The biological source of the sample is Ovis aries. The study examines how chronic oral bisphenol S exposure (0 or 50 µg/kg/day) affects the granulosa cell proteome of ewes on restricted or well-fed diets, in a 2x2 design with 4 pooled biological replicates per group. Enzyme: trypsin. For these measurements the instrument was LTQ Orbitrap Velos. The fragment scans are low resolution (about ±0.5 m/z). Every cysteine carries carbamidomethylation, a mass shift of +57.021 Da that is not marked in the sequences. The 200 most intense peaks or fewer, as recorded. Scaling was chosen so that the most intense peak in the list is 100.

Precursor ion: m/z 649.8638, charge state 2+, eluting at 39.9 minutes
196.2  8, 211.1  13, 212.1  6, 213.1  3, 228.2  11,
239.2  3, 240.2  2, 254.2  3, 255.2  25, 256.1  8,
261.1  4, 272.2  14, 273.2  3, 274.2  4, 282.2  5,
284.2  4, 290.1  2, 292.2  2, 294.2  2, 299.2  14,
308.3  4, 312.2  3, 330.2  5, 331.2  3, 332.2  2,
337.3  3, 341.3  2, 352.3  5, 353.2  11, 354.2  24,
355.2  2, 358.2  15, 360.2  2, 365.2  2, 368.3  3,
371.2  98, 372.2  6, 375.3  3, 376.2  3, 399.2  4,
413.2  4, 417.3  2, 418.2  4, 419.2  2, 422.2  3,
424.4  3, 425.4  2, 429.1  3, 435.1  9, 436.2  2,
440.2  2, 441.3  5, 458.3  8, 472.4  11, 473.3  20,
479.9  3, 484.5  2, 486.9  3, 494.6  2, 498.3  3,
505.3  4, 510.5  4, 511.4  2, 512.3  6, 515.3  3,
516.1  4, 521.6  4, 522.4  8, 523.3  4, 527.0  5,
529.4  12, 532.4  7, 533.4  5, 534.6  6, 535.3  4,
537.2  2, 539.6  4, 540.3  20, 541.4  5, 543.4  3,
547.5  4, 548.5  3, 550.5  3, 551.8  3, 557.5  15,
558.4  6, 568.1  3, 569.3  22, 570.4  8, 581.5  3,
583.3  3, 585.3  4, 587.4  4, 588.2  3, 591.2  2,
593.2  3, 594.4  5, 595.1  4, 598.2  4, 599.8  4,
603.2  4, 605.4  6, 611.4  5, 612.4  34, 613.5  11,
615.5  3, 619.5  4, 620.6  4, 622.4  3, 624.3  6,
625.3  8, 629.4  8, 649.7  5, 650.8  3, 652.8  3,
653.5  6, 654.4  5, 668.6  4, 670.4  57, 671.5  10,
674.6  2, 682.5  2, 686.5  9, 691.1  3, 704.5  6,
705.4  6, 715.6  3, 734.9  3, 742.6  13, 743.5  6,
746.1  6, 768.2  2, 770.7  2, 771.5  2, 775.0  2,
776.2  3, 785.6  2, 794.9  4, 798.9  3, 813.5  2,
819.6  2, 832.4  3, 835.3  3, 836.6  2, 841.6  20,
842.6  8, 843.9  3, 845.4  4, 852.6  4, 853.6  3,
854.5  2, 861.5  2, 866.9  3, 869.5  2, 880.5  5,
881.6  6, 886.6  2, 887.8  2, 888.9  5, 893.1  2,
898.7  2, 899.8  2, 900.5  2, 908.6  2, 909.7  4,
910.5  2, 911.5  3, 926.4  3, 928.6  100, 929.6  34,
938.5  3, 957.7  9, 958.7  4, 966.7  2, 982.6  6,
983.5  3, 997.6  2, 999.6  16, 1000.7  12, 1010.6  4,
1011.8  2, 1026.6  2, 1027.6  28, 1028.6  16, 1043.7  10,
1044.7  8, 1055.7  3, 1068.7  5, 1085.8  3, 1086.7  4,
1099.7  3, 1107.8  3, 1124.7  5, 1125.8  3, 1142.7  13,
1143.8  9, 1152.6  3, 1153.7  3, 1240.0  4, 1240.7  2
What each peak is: [(928.6, "y(8)"), (371.2, "b(3)"), (670.4, "b(6)"), (929.6, "y(8) M+1"), (612.4, "y(5)-NH3"), (1027.6, "b(9)"), (255.2, "y(2)-NH3"), (354.2, "b(3)-NH3"), (841.6, "y(7)"), (540.3, "b(5)-NH3"), (999.6, "a(9)"), (1028.6, "b(9) M+1"), (557.5, "b(5)"), (272.2, "y(2)"), (1142.7, "y(10)"), (742.6, "y(6)"), (228.2, "a(2)"), (353.2, "b(3)-H2O"), (613.5, "y(5)-NH3 M+1"), (671.5, "b(6) M+1"), (1043.7, "y(9)"), (1143.8, "y(10) M+1"), (522.4, "y(9)++"), (1044.7, "y(9) M+1"), (842.6, "y(7) M+1"), (458.3, "b(4)"), (629.4, "y(5)"), (532.4, "y(4)"), (372.2, "b(3) M+1"), (558.4, "b(5) M+1"), (743.5, "y(6) M+1"), (441.3, "b(4)-NH3"), (541.4, "b(5)-NH3 M+1"), (1010.6, "b(9)-NH3"), (1011.8, "b(9)-NH3 M+1"), (355.2, "b(3)-NH3 M+1")]
ID: RVDSVIPPYPR
Conf.: 99%
Not ruled out: none close
PTMs: none
Chemical formula: C59H95N17O16
Theoretical neutral mass: 1297.7143 Da
Explained intensity: 50%
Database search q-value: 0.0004
From protein: Uncharacterized protein (JEQ12_003274, A0A6P7EIG0)
Protein positions: 450-460
Species: Ovis aries